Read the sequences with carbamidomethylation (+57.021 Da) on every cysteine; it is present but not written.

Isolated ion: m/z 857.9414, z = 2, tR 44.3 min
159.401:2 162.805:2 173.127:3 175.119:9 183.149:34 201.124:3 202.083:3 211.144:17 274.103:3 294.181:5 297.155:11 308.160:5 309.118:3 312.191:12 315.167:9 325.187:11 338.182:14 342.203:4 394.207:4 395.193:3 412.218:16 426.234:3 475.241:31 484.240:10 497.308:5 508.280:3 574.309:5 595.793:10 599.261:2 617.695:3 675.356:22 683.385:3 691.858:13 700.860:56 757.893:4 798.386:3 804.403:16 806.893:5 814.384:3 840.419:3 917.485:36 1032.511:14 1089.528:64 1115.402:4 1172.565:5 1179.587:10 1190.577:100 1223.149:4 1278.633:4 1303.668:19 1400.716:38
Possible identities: {"ISNPITGDLETVHYR": "99%"}
Chemical formula: C75H119N21O25 | Precursor error: -0.2 ppm | Source protein: Prolyl 4-hydroxylase subunit alpha-1 (P4HA1, P13674) | Species: Homo sapiens | Measured neutral mass: 1713.868 Da
Fragment matches: 175.119 = y1 | 338.182 = y2 | 475.241 = y3 | 574.309 = y4 | 675.356 = y5 | 804.403 = y6 | 917.485 = y7 | 1032.511 = y8 | 1089.528 = y9 | 1190.577 = y10 | 595.793 = y10²⁺ | 1303.668 = y11 | 1400.716 = y12 | 700.860 = y12²⁺ | 201.124 = b2 | 315.167 = b3 | 412.218 = b4 | 1172.565 = y10-H2O | 691.858 = y12-H2O²⁺ | 297.155 = b3-H2O | 394.207 = b4-H2O | 395.193 = b4-NH3 | 508.280 = b5-NH3 | 173.127 = a2 | 183.149 = int(PI-CO) | 202.083 = int(SN) | 211.144 = int(PI) | 274.103 = int(TGD) | 294.181 = int(PIT-H2O) | 312.191 = int(PIT) | 325.187 = int(NPI) | 426.234 = int(NPIT) | 484.240 = int(PITGD)

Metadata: Taxonomy: Homo sapiens. Fragmentation = HCD.